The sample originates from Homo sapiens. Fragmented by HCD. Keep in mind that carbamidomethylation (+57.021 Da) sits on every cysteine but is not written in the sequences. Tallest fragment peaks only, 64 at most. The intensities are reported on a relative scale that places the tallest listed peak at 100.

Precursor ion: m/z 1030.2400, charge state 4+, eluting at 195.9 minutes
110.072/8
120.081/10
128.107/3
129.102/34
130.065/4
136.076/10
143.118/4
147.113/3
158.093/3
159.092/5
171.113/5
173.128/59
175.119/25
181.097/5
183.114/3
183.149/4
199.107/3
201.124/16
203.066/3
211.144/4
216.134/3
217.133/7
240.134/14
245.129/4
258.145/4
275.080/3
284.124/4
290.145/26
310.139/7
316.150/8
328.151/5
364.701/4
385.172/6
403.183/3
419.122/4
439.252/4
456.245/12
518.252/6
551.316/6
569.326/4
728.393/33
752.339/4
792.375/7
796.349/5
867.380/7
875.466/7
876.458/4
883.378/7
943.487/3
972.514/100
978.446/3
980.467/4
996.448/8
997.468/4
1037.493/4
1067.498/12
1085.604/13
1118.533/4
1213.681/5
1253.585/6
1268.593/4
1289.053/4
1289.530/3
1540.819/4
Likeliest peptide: SIDSVEDHLAWSKDINAYN[Deamidated]CEEPTEKLPFPIIDDR (40%); SIDSVEDHLAWSKDIN[Deamidated]AYNCEEPTEKLPFPIIDDR (40%); SIDSVEDHLAWSKDINAYNCEEPTEKLPFPIIDDR selected as M+1 (20%)
Observed mass: 4116.931 Da
Interpreted peaks (top candidate):
110.07: imm(H)
120.08: imm(F)
136.08: imm(Y)
158.09: y1-NH3
159.09: imm(W)
171.11: PT-CO internal
173.13: a2
175.12: y1
181.10: PT-H2O internal
183.11: b2-H2O
183.15: LP-CO internal
199.11: PT internal
201.12: b2
203.07: DS internal
211.14: LP internal
216.13: SK internal
217.13: PF-CO internal
240.13: EK-H2O internal
245.13: PF internal
258.15: EK internal
290.15: y2
310.14: EPT-H2O internal
316.15: b3
328.15: EPT internal
364.70: y6++
385.17: b4-H2O
403.18: b4
419.12: CEE internal
439.25: PIID internal
456.25: PTEK internal
518.25: y4
569.33: PTEKL internal
728.39: y6
792.38: b14++
875.47: y7
883.38: b8
972.51: y8
978.45: b9-H2O
996.45: b9
1037.49: y17++
1067.50: b10
1085.60: y9
1213.68: y10
1253.59: b11
1540.82: y13